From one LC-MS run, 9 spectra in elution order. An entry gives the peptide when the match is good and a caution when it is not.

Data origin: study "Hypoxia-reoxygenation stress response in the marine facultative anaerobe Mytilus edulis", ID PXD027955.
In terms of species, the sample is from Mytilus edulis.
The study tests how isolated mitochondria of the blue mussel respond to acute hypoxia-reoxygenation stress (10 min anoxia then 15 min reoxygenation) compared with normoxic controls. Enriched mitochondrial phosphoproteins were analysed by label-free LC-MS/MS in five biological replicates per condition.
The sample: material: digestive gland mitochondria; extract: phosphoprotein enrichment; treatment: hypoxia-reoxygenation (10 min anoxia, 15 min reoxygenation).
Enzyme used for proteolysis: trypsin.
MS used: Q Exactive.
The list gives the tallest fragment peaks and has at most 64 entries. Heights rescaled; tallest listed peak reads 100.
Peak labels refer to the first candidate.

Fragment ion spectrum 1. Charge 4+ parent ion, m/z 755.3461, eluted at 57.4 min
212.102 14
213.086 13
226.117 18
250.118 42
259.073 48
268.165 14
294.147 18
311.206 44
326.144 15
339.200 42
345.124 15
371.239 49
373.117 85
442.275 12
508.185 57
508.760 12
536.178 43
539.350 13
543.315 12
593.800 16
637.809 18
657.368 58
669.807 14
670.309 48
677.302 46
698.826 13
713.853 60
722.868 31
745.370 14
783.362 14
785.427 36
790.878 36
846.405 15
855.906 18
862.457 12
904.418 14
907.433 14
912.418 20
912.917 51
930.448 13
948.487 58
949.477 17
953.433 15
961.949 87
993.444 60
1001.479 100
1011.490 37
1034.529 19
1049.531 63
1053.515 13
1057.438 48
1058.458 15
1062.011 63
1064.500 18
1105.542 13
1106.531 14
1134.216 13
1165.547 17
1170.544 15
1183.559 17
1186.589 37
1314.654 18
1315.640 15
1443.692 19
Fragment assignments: {"371.239": "y3 +PVR", "442.275": "y4 +A", "543.315": "y5 +T", "657.368": "y6 +N", "785.427": "y7 +Q", "948.487": "y8 +Y", "1049.531": "y9 +T", "1186.589": "y10 +H", "593.800": "y10^2", "1314.654": "y11 +Q", "1443.692": "y12 +E", "790.878": "y13^2 +H", "912.418": "y15^2 +NE", "961.949": "y16^2 +V", "1011.490": "y17^2 +V", "1062.011": "y18^2 +T", "1183.559": "y20^2 +N(deam)Q", "846.405": "y14-H2O^2", "953.433": "y16-NH3^2", "1053.515": "y18-NH3^2", "213.086": "b2-CH4SO", "259.073": "b2-H2O", "373.117": "b3-H2O", "536.178": "b4-H2O", "268.165": "int. APV"}
Candidate: EM(ox)NYVN(deam)QTVVNEHEQHTYQNTAPVR (moderate) / EM(ox)NYVNQ(deam)TVVNEHEQHTYQNTAPVR (very low) / EM(ox)NYVNQTVVNEHEQHTYQNTAPVR as its M+1 isotope (very low)

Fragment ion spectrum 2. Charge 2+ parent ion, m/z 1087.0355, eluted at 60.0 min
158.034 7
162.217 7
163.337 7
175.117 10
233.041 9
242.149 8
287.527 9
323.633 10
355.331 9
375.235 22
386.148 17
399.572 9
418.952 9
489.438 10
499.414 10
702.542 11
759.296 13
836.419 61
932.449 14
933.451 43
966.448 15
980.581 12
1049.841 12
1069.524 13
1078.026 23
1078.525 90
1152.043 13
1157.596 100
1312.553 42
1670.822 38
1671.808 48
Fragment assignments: {"175.117": "y1 +R", "375.235": "y3 +LS", "932.449": "y8", "1157.596": "y10 +PK", "1670.822": "y14", "242.149": "b2 +QL", "1078.026": "parent-NH3^2", "386.148": "int. PC(cam)Q", "933.451": "y8 13C", "1078.525": "parent-NH3^2 13C"}
Candidate: QLMEPC(cam)QKPKPVMDDLSR as its M+1 isotope (low) / QLMEPC(cam)Q(deam)KPKPVMDDLSR (low)

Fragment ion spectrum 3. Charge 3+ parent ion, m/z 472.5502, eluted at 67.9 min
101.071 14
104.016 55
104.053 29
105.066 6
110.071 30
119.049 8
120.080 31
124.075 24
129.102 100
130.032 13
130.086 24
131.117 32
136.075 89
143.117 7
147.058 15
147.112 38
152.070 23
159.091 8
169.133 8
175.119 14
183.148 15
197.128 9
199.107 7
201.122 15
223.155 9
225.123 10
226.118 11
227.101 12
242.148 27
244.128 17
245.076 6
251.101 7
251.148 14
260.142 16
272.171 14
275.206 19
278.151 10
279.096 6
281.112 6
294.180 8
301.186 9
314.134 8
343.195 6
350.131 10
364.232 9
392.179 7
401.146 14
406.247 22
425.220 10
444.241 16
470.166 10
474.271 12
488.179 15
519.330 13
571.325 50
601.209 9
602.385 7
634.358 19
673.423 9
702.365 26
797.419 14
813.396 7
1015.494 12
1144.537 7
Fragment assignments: {"147.112": "y1 +K", "275.206": "y2 +K", "406.247": "y3 +M", "519.330": "y4 +I", "634.358": "y5 +D", "797.419": "y6 +Y", "1015.494": "y8 +SM", "1144.537": "y9 +E", "401.146": "b3 +C(pam)PE", "488.179": "b4 +S", "129.102": "y1-H2O", "130.086": "y1-NH3", "470.166": "b4-H2O", "601.209": "b5-H2O", "147.058": "a1", "314.134": "int. PES", "392.179": "int. YDI", "104.053": "imm(M)", "136.075": "imm(Y)"}
Candidate: C(pam)PESMYDIMKK (moderate)

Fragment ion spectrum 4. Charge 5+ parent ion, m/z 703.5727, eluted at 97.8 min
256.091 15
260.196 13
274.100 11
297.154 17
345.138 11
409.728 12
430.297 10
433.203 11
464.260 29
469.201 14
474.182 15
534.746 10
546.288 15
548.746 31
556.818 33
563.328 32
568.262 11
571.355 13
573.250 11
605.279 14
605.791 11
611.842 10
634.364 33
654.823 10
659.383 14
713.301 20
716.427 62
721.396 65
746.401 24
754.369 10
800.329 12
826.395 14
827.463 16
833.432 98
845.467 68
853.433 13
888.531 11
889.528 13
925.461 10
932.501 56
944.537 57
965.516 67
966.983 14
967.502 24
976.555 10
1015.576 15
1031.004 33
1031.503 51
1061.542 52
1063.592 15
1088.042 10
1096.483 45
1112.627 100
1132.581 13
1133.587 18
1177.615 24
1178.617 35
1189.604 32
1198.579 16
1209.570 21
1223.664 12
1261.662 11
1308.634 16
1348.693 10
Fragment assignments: {"260.196": "y2 +LK", "430.297": "y4 +AV", "716.427": "y7 +GTQ", "845.467": "y8 +E", "944.537": "y9 +V", "1015.576": "y10 +A", "1112.627": "y11 +P", "556.818": "y11^2", "464.260": "b4", "563.328": "b5 +V", "634.364": "b6 +A", "721.396": "b7 +S", "409.728": "b8^2 +P", "965.516": "b9 +F", "1261.662": "b12 +PAQ", "1348.693": "b13 +S", "1088.042": "b20^2", "827.463": "y8-H2O", "1223.664": "y12-NH3", "611.842": "y12-H2O^2", "297.154": "int. PAQ"}
Candidate: NVIHVASPFPAQSPKDEN(deam)EIVQPAVEGTQAVLK (low) / NVIHVASPFPAQSPKDENEIVQPAVEGTQAVLK as its M+1 isotope (very low)

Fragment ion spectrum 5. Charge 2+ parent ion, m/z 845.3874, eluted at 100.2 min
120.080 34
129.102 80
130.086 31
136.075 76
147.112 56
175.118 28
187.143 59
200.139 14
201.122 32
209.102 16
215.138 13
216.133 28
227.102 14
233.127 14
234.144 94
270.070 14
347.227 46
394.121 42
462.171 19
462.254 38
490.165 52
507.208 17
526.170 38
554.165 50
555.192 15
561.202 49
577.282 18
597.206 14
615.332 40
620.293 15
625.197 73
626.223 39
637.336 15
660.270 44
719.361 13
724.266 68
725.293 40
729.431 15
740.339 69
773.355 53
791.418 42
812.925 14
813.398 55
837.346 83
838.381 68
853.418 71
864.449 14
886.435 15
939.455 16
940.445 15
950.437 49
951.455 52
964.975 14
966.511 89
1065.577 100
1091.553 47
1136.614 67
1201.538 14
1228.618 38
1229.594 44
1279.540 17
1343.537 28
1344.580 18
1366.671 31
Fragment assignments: {"147.112": "y1 +K", "234.144": "y2 +S", "347.227": "y3 +L", "462.254": "y4 +D", "577.282": "y5 +D", "740.339": "y6 +Y", "853.418": "y7 +I", "966.511": "y8 +I", "1065.577": "y9 +V", "1136.614": "y10 +A", "637.336": "y11^2 +H", "270.070": "b3 +DN(-nh3)G", "554.165": "b5 +M(ox)H", "625.197": "b6 +A", "724.266": "b7 +V", "837.346": "b8 +I", "950.437": "b9 +I", "1343.537": "b12 +YDD", "129.102": "y1-H2O", "130.086": "y1-NH3", "216.133": "y2-H2O", "490.165": "b5-CH4SO", "561.202": "b6-CH4SO", "660.270": "b7-CH4SO", "773.355": "b8-CH4SO", "886.435": "b9-CH4SO", "526.170": "a5", "597.206": "a6", "201.122": "int. LS", "209.102": "int. HA", "394.121": "int. YDD", "507.208": "int. IYDD", "136.075": "imm(Y)"}
Candidate: DN(-nh3)GM(ox)HAVIIYDDLSK (moderate)

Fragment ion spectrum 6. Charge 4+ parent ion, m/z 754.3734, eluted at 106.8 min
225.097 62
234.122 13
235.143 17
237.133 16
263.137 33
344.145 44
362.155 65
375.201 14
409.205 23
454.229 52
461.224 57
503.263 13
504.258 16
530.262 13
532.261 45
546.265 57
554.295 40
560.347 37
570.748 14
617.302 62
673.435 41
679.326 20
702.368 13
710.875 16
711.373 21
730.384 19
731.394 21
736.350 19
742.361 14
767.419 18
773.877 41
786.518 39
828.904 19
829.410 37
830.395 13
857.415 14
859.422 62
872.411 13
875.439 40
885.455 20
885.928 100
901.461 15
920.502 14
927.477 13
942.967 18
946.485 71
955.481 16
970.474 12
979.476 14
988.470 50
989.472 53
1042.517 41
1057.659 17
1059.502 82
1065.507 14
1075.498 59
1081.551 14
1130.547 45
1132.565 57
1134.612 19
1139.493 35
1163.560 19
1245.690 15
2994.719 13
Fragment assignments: {"409.205": "y3 +FDK", "546.265": "y4 +H", "617.302": "y5 +A", "730.384": "y6 +I", "859.422": "y7 +E", "988.470": "y8 +E", "1059.502": "y9 +A", "530.262": "y9^2", "1130.547": "y10 +A", "225.097": "b2 +SH", "362.155": "b3 +H", "461.224": "b4 +V", "532.261": "b5 +A", "679.326": "b6 +F", "828.904": "b15^2", "885.928": "b16^2 +N", "344.145": "b3-H2O", "237.133": "int. HV", "454.229": "int. PIEN", "829.410": "b15^2 13C", "989.472": "y8 13C"}
Candidate: SHHVAFSAELTHPIENIAAEEIAHFDK as its M+1 isotope (high) / SHHVAFSAELTHPIEN(deam)IAAEEIAHFDK (very low)
Chemical formula: C135H201N37O42; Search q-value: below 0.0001; Stretches of unproven order: S1-H2, S7-E15, F25-K27

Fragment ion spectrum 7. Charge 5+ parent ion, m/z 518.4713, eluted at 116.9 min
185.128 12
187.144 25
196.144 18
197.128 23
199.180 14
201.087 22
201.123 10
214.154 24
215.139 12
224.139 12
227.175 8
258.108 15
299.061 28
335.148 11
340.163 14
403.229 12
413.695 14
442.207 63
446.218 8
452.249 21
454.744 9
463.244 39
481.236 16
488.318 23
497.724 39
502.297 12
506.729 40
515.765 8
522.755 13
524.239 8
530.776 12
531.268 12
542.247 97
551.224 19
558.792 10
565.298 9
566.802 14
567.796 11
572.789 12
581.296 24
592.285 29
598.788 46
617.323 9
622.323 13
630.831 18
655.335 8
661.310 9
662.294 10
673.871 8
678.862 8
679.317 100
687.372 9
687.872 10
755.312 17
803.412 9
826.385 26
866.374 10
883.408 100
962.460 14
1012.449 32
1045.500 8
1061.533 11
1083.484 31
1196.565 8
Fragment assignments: {"463.244": "y3 +C(cam)RK", "592.285": "y4 +E", "679.317": "y5 +S", "340.163": "y5^2", "826.385": "y6 +F", "413.695": "y6^2", "883.408": "y7 +G", "442.207": "y7^2", "1012.449": "y8 +E", "506.729": "y8^2", "1083.484": "y9 +A", "542.247": "y9^2", "1196.565": "y10 +L", "598.788": "y10^2", "655.335": "y11^2 +L", "446.218": "y3-NH3", "661.310": "y5-H2O", "662.294": "y5-NH3", "866.374": "y7-NH3", "497.724": "y8-H2O^2", "224.139": "b2-H2O", "452.249": "b4-H2O", "581.296": "b5-H2O", "962.460": "b8-NH3", "481.236": "b8-H2O^2", "530.776": "b9-H2O^2", "531.268": "b9-NH3^2", "630.831": "b11-H2O^2", "687.372": "b12-H2O^2", "687.872": "b12-NH3^2", "214.154": "a2", "185.128": "int. LA", "187.144": "int. TL-CO", "197.128": "int. TL-H2O", "199.180": "int. LL-CO", "201.087": "int. AE", "201.123": "int. VT", "215.139": "int. TL", "227.175": "int. LL", "258.108": "int. AEG"}
Candidate: QLLDEHKDVVTLLAEGFSEC(cam)RK as its M+1 isotope (high)
Chemical formula: C112H183N31O37S; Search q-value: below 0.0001; Stretches of unproven order: Q1-T11, C20-K22

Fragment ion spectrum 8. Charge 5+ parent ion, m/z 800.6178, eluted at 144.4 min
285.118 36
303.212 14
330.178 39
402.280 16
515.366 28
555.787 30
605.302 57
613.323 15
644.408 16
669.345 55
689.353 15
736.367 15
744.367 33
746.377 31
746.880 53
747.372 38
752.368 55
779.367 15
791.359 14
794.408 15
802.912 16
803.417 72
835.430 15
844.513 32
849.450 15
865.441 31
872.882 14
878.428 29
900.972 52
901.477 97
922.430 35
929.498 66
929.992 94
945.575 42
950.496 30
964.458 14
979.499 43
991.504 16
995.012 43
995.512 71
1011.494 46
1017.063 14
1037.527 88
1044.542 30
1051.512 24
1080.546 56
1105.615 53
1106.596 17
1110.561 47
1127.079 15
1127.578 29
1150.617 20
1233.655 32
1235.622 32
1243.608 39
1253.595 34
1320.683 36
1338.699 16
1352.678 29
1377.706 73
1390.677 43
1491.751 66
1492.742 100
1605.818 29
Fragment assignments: {"303.212": "y2 +KR", "402.280": "y3 +V", "515.366": "y4 +I", "644.408": "y5 +E", "844.513": "y7 +SL", "945.575": "y8 +T", "1105.615": "y9 +C(cam)", "1233.655": "y10 +Q", "1320.683": "y11 +S", "1377.706": "y12 +G", "689.353": "y12^2", "1491.751": "y13 +N", "746.377": "y13^2", "802.912": "y14^2 +I", "900.972": "y16^2 +PV", "929.498": "y17^2 +G", "995.012": "y18^2 +M", "1044.542": "y19^2 +V", "1253.595": "b11", "1352.678": "b12 +V", "794.408": "y14-NH3^2", "922.430": "b8-H2O", "1051.512": "b9-H2O", "1235.622": "b11-H2O", "865.441": "b16-H2O^2", "746.880": "y13^2 13C", "803.417": "y14^2 13C", "901.477": "y16^2 13C", "929.992": "y17^2 13C", "995.512": "y18^2 13C", "1492.742": "y13 13C"}
Candidate: ELPDEDKIELAVINPAYVMGPVINGSQC(cam)TSLEIVKR as its M+1 isotope (moderate) / ELPDEDKIELAVIN(deam)PAYVMGPVINGSQC(cam)TSLEIVKR (very low)

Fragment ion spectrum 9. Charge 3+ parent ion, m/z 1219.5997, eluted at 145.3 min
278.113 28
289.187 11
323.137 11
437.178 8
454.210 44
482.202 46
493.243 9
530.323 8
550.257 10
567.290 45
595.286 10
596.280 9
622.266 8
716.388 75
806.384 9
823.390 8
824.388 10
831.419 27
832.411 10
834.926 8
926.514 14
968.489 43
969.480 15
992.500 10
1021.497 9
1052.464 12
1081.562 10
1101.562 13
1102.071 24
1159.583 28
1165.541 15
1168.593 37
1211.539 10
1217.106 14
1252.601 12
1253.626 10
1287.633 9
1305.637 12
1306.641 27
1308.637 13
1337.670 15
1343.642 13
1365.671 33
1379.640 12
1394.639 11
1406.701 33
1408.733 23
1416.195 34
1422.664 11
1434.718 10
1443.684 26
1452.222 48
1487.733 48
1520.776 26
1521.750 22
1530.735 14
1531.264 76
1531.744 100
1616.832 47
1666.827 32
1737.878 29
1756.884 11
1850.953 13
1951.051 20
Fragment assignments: {"289.187": "y3 +AAK", "530.323": "y5 +QL", "716.388": "y7 +GE", "831.419": "y8 +D", "968.489": "y9 +H", "1081.562": "y10 +L", "1168.593": "y11 +S", "1305.637": "y12 +H", "1406.701": "y13 +T", "1666.827": "y15 +FL", "1737.878": "y16 +A", "1850.953": "y17 +L", "1101.562": "y20^2 +HDV", "1308.637": "y24^2", "1365.671": "y26^2 +GG", "1416.195": "y27^2 +T", "1530.735": "y30^2 +SAA", "278.113": "b3 +GGY", "482.202": "b5 +FG", "595.286": "b6 +I", "824.388": "b9 +SAA", "1287.633": "b26^2", "1521.750": "y30-H2O^2", "806.384": "b9-H2O", "454.210": "a5", "567.290": "a6", "1102.071": "y20^2 13C", "1306.641": "y12 13C"}
Candidate: GGYFGISAATGGLADDHDVLAFLTHSLHDGEQLAAK as its M+2 isotope (very high)
Chemical formula: C162H244N44O53; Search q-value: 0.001; Stretches of unproven order: G1-Y3, F4-G5, S7-A9, L13-D16, H17-V19, F22-L23, G30-E31, Q32-L33, A34-K36